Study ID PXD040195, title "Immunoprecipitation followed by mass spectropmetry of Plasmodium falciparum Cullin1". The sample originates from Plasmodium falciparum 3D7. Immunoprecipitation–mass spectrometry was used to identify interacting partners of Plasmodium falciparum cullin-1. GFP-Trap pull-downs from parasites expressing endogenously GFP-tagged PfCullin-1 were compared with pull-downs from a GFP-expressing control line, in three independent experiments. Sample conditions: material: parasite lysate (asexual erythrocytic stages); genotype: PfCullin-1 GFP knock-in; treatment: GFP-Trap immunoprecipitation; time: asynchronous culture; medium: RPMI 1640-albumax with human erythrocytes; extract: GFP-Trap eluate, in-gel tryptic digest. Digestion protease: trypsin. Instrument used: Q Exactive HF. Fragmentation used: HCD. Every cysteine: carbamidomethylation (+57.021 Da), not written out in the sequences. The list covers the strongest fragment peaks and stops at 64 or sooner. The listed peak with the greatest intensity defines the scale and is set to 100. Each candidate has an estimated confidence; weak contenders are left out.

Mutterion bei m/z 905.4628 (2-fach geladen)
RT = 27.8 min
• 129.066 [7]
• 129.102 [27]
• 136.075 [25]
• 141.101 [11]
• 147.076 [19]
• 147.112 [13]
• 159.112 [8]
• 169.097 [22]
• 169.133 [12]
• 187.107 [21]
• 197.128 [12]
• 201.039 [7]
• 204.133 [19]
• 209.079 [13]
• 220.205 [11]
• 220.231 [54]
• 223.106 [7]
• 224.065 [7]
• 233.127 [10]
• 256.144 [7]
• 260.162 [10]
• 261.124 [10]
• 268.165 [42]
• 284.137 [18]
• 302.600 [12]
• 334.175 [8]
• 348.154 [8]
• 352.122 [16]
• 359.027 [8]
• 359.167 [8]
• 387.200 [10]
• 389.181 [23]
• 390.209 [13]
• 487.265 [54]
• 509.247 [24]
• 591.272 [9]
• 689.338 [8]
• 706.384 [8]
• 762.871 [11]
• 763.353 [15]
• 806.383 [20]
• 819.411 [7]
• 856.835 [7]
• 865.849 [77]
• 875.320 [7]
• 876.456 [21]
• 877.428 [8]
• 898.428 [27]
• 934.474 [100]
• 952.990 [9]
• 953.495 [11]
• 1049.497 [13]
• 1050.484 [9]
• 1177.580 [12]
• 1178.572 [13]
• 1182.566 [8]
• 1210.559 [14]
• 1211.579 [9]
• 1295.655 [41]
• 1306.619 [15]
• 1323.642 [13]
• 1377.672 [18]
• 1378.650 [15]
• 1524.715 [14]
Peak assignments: y1 +K 147.11 | y2 +G 204.13 | y3 +W 390.21 | y4 +P 487.27 | y9 1049.50 | y10 +K 1177.58 | y11 +E 1306.62 | y12 +A 1377.67 | y12++ 689.34 | y13 +F 1524.72 | y13++ 762.87 | b2 +VS 187.11 | b8 898.43 | b11 +PSQ 1210.56 | b12 +I 1323.64 | y1-H2O 129.10 | b2-H2O 169.10 | b3-H2O 268.17 | a2 159.11 | a11 1182.57 | a12 1295.66 | int. SVF 334.18 | int. FAE 348.15
Putative peptide: VSVFAEKDPSQIPWGK + a sodium ion in place of a proton (+21.982 Da) (site open)
Chance of being right: 0.90
Taxon: Plasmodium falciparum